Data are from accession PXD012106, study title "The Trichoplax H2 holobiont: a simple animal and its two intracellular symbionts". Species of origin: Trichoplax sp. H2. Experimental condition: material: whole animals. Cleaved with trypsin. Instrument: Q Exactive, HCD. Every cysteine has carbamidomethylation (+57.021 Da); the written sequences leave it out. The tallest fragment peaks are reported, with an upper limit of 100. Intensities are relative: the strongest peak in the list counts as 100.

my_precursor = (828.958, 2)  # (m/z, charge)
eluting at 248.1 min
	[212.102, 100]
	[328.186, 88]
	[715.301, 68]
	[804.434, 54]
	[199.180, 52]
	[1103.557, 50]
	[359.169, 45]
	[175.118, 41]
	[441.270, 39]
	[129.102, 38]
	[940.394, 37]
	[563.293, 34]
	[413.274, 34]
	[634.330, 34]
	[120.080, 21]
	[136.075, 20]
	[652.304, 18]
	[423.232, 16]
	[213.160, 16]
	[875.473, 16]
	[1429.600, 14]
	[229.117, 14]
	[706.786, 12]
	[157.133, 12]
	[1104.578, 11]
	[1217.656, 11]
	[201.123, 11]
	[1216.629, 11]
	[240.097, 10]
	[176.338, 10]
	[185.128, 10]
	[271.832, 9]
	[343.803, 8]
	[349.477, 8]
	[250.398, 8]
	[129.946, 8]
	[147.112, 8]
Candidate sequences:
- LDVLINNAGLAGPAYR - secure, 99%
Modifications: none
Molecular formula: C74H121N21O22
Bonds covered: 9 of 15
Observed mass: 1655.901 Da
What each peak is: y1 at 175.12, y5 at 563.29, y6 at 634.33, y8 at 804.43, y9 at 875.47, y11 at 1103.56, b2 at 229.12, b3 at 328.19, b4 at 441.27, a2 at 201.12, a4 at 413.27, internal-LA-CO at 157.13, internal-LA at 185.13, internal-VL at 213.16, imm. Y at 136.08
Another precursor seems to contribute: IIPNFMCQGGDFTR (2+, m/z 828.39): y3 at 423.23, y6 at 652.30, y8 at 940.39, y12 at 1429.60